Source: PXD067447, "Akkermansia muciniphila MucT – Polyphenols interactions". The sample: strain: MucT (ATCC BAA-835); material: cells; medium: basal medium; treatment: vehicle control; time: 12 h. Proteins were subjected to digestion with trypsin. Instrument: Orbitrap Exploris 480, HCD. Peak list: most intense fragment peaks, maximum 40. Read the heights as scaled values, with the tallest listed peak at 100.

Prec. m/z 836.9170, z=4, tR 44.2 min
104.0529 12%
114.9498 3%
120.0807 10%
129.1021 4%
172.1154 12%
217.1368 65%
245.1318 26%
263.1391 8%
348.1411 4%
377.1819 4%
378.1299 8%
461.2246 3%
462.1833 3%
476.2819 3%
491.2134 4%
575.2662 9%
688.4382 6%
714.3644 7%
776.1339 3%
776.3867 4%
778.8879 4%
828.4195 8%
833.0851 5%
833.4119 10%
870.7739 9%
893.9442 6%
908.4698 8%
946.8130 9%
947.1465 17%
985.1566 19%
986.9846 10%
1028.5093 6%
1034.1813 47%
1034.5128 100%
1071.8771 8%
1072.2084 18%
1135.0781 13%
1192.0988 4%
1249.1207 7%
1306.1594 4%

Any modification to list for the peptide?
The answer is no.

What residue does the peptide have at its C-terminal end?
Arginine (R)

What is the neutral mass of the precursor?
Subtract 1.00728 from the m/z and multiply the result by 4: 3343.639 Da.

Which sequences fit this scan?
#1 MLFDDLLNNPAKWMVESRDEHDIVLTSR (0.99)

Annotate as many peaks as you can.
* 476.2819 = y4
* 688.4382 = y6
* 714.3644 = y12(2+)
* 778.8879 = y13(2+)
* 828.4195 = y14(2+)
* 893.9442 = y15(2+)
* 986.9846 = y16(2+)
* 1135.0781 = y19(2+)
* 1192.0988 = y20(2+)
* 1249.1207 = y21(2+)
* 833.0851 = y21(3+)
* 870.7739 = y22(3+)
* 908.4698 = y23(3+)
* 946.8130 = y24(3+)
* 985.1566 = y25(3+)
* 1034.1813 = y26(3+)
* 1071.8771 = y27(3+)
* 245.1318 = b2
* 1028.5093 = b26(3+)
* 217.1368 = a2
* 378.1299 = internal FDD
* 491.2134 = internal LFDD
* 104.0529 = imm M
* 120.0807 = imm F
* 947.1465 = y24(3+) isotope
* 1034.5128 = y26(3+) isotope
* 1072.2084 = y27(3+) isotope

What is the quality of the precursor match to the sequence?
m/z calculated: 836.9155. Resulting error: +1.8 ppm.